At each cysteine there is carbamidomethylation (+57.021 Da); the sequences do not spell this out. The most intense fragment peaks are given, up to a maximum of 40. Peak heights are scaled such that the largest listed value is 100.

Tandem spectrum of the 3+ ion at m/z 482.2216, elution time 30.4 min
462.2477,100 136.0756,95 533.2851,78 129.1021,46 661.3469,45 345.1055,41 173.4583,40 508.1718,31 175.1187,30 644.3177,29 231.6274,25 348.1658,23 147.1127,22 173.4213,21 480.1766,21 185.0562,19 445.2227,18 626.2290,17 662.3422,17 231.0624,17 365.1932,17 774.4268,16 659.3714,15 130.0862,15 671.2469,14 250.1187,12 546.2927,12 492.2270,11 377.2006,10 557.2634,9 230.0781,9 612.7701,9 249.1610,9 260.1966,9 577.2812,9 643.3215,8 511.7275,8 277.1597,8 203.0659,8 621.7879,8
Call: DDNYYLQAPW(kyn)R
Estimated probability: 90%
Modifications: oxidation to kynurenine on W10
Elemental formula: C65H89N17O21
Calculated mass: 1443.6419 Da
Matched intensity: 63%
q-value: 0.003
From protein: Oxidoreductase, NAD-binding domain protein (wlbA, D5RFG6)
Protein positions: 164-174
Protein's organism: Fusobacterium nucleatum
Precursor neutral mass: 1443.643 Da
Annotated peaks:
mz,ion
175.12,y(1) +R
365.19,y(2) +W(kyn)
462.25,y(3) +P
231.63,y(3)(2+)
533.29,y(4) +A
661.35,y(5) +Q
774.43,y(6) +L
231.06,b(2) +DD
345.11,b(3) +N
508.17,b(4) +Y
348.17,y(2)-17
445.22,y(3)-17
644.32,y(5)-17
203.07,a(2)
480.18,a(4)
230.08,internal DN
136.08,Imm-Y

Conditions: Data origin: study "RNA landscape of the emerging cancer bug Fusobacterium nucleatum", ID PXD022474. organism=Fusobacterium nucleatum subsp. nucleatum ATCC 23726. Experimental condition: strain: ATCC 23726. Cleaved with trypsin. The spectra come from Orbitrap Fusion, and fragmentation was by HCD.